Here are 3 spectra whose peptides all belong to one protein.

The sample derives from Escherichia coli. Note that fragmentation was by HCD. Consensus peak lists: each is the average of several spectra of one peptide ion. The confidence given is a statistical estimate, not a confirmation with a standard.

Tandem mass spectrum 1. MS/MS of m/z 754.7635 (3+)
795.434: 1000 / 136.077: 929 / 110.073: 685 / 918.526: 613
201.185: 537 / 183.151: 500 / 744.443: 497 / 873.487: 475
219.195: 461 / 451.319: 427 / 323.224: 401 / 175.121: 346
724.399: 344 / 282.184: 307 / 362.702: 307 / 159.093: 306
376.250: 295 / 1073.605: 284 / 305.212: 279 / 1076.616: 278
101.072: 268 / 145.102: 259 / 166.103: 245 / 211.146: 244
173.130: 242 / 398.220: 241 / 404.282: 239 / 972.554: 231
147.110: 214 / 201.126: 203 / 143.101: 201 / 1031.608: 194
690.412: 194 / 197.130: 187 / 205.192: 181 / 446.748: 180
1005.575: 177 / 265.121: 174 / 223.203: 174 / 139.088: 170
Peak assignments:
| m/z | ion |
|---|---|
| 175.121 | y1 +R |
| 744.443 | y7 |
| 873.487 | y8 +E |
| 972.554 | y9 +V |
| 1073.605 | y10 +T |
| 376.250 | b1 +[iTRAQ8plex]-A |
| 724.399 | b4 +YQG |
| 795.434 | b5 +A |
| 1005.575 | b7 +PI |
| 1076.616 | b8 +A |
| 282.184 | int(API) |
| 101.072 | immonium Q |
| 136.077 | immonium Y |
| 305.212 | tag ion |
Suggested sequence: [iTRAQ8plex]-AYQGAPIAITVEGANILTR [0.99]

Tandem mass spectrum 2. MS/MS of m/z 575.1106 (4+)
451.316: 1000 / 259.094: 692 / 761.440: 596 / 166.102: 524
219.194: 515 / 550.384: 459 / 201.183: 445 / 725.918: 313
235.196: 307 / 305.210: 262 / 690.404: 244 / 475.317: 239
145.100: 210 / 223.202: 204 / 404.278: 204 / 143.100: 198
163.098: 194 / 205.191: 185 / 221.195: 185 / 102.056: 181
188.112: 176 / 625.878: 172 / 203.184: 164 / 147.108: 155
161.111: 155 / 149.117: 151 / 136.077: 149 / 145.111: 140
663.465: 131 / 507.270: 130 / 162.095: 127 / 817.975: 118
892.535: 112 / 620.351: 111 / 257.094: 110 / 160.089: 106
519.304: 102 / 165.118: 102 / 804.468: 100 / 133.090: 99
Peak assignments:
| m/z | ion |
|---|---|
| 451.316 | y1 +K[iTRAQ8plex] |
| 550.384 | y2 +V |
| 663.465 | y3 +L |
| 475.317 | b2 +[iTRAQ8plex]-GL |
| 625.878 | b6^2+ |
| 690.404 | b7^2+ +E |
| 725.918 | b8^2+ +A |
| 761.440 | b9^2+ +A |
| 817.975 | b10^2+ +I |
| 102.056 | immonium E |
| 305.210 | tag ion |
Suggested sequence: [iTRAQ8plex]-GLIDK[iTRAQ8plex]DEAAILVK[iTRAQ8plex] [0.99]

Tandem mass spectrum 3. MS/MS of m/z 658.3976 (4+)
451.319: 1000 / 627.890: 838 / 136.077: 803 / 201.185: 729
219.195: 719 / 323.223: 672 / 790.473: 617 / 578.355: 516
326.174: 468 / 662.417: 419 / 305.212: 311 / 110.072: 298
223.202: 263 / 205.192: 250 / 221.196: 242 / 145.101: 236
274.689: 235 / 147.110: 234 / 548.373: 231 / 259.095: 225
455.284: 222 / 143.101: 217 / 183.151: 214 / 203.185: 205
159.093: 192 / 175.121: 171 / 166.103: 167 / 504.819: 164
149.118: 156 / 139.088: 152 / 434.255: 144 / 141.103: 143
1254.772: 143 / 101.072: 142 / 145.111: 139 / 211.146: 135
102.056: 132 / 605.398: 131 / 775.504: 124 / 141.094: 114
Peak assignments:
| m/z | ion |
|---|---|
| 451.319 | y1 +K[iTRAQ8plex] |
| 548.373 | y2 +P |
| 274.689 | y2^2+ |
| 605.398 | y3 +G |
| 662.417 | y4 +G |
| 775.504 | y5 +I |
| 455.284 | b3^2+ +[iTRAQ8plex]-GK[iTRAQ8plex]D |
| 504.819 | b4^2+ +V |
| 578.355 | b5^2+ +F |
| 1254.772 | b6 +V |
| 627.890 | b6^2+ |
| 790.473 | b9^2+ +PID |
| 183.151 | int(PI-28) |
| 211.146 | int(PI) |
| 326.174 | int(PID) |
| 136.077 | immonium Y |
| 305.212 | tag ion |
Suggested sequence: [iTRAQ8plex]-GK[iTRAQ8plex]DVFVPIDYIIGGPK[iTRAQ8plex] [0.99]

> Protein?
Acyl-coenzyme A dehydrogenase (fadE, Q47146).

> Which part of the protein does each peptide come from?
GKDVFVPIDYIIGGPK (342-357), AYQGAPIAITVEGANILTR (486-504), GLIDKDEAAILVK (766-778).

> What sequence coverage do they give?
Of the 814 residues in the protein, the peptides cover 48, or 6%.